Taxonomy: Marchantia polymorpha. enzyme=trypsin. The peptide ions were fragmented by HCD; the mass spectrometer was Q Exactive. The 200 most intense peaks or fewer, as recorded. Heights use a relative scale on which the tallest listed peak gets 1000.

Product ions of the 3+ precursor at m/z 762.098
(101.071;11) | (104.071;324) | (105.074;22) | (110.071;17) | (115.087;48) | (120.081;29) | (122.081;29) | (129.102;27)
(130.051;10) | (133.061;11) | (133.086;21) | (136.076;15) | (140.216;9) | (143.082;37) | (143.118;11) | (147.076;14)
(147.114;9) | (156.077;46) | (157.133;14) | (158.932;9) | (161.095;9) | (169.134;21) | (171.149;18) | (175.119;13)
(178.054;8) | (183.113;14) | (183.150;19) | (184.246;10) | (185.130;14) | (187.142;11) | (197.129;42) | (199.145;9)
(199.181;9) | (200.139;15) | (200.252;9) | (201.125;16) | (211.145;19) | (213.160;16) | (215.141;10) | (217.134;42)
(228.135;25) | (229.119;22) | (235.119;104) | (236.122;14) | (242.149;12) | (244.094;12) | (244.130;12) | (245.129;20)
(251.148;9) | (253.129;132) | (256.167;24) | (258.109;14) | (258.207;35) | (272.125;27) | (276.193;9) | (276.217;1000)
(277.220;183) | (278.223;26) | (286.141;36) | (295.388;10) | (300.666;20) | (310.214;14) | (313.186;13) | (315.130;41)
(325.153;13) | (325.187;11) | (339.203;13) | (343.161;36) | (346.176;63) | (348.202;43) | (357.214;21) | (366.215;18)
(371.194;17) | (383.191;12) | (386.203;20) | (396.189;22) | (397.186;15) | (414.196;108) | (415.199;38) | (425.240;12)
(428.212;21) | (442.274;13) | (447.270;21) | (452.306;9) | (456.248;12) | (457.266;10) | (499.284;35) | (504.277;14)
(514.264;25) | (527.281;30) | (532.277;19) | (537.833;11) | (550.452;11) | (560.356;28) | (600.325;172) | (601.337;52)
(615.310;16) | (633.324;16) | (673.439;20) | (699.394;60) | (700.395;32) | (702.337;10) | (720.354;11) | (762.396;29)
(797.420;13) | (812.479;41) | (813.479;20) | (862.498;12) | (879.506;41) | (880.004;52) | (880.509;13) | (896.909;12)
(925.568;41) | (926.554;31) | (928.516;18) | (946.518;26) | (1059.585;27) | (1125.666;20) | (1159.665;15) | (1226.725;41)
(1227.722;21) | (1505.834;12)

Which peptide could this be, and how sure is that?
{"AAIDGVPFTSVTSLLIVPHLPH": "99%"}

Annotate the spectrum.
y1 +H 156.08, y2 +P 253.13, y3 +L 366.22, y5 +PH 600.33, y5++ 300.67, y6 +V 699.39, y7 +I 812.48, y8 +L 925.57, y10 +SL 1125.67, y11 +T 1226.73, y16++ 879.51, b2 +AA 143.08, b3 +I 256.17, b4 +D 371.19, b5 +G 428.21, b6 +V 527.28, y2-H2O 235.12, y3-H2O 348.20, a2 115.09, a6 499.28, internal DGV 272.13, internal IDG 286.14, internal IVP 310.21, internal PFT 346.18, internal IVPH 447.27, internal PFTSV 532.28, internal PFTSVT 633.32, immonium H 110.07, immonium F 120.08, y2-H2O 13C 236.12, y6 13C 700.40, y7 13C 813.48, y16++ 13C 880.00, y16++ 13C2 880.51, y11 13C 1227.72

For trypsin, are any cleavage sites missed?
Zero missed sites.